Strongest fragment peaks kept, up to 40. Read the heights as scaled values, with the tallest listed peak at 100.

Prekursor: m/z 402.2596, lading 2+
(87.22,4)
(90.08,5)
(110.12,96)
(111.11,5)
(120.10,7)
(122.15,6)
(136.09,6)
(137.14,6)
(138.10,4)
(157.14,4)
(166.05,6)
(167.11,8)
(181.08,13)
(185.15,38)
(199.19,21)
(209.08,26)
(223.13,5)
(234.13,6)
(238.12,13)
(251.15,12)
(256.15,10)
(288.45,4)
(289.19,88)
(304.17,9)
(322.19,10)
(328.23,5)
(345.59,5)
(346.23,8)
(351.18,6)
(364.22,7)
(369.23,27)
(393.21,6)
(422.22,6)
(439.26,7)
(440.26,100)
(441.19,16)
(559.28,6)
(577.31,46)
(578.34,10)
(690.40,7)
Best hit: LLHALAR[+10.0083] (0.98)
Molecular formula: C30[13C]6H64N8[15N]4O8
Monoisotopic mass: 802.5053 Da
Backbone bonds with an ion: 6 of 6
Precursor neutral mass: 802.505 Da
Peak assignments: y1 185.15; y2 256.15; y3 369.23; y4 440.26; y5 577.31; y5 2+ 289.19; y6 690.40; b3 364.22; y1-H2O 167.11; y2-H2O 238.12; y3-H2O 351.18; y4-H2O 422.22; y5-H2O 559.28; b2-H2O 209.08; b3-H2O 346.23; a2 199.19; precursor-H2O 2+ 393.21; immonium H 110.12; y4 iso1 441.19; y5 iso1 578.34

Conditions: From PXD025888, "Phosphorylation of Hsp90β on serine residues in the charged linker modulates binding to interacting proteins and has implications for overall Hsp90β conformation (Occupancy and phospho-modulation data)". The origin of the sample is Homo sapiens. Measured on Orbitrap Fusion. Fragments were measured at unit resolution, so match them within 0.5 m/z.